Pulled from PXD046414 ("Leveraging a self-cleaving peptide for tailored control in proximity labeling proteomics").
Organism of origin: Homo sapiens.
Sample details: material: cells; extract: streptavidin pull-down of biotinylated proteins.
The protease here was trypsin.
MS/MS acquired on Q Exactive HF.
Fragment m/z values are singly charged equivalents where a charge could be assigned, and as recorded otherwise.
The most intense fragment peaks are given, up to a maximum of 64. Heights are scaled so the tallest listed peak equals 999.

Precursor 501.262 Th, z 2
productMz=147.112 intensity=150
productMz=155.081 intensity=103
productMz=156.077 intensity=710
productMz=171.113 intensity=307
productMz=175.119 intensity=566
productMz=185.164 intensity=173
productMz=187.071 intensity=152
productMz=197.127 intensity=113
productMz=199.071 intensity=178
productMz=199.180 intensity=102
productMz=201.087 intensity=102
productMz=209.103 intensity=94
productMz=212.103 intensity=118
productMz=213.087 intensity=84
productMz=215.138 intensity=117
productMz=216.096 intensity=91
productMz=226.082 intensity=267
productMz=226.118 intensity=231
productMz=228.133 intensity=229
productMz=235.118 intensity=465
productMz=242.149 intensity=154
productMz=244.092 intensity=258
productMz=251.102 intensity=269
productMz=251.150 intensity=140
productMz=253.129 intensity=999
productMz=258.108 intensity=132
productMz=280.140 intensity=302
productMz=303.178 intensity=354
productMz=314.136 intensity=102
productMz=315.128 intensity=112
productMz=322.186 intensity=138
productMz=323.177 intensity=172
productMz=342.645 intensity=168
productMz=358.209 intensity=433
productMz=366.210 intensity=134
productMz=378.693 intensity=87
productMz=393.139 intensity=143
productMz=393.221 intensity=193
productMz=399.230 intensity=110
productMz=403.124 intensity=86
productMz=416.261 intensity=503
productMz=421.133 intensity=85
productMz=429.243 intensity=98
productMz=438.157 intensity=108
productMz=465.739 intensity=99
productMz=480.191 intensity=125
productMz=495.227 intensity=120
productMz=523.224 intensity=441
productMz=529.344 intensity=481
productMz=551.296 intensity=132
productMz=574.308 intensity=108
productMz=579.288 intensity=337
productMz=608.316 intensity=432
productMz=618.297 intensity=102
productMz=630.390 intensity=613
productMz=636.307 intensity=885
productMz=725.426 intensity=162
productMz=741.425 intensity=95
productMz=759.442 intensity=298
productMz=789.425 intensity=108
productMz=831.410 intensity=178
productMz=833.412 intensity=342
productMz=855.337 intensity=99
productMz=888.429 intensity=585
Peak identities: y1 +H 156.08 | y2 +P 253.13 | y3 +L 366.21 | y5 +AH 574.31 | y6++ +A 323.18 | y8 +GE 831.41 | y9 +G 888.43 | b2 +LG 171.11 | b3 +G 228.13 | b7 636.31 | y2-H2O 235.12 | y7-H2O++ 378.69 | b7-H2O 618.30 | a7 608.32 | internal GGE-H2O 226.08 | internal GGE 244.09 | internal GEA 258.11 | internal AAH 280.14 | internal GGEA 315.13 | internal AHL 322.19 | internal AAHL 393.22
Match: LGGEAAHLPH (confident, 99%)
Molecular formula: C44H68N14O13
Theoretical neutral mass: 1000.5090 Da
Source protein: Nuclear receptor corepressor 2 (NCOR2, Q9Y618)
Protein's organism: Homo sapiens
Termini: one end was not made by the enzyme
Residues whose order the peaks leave open: A6-H7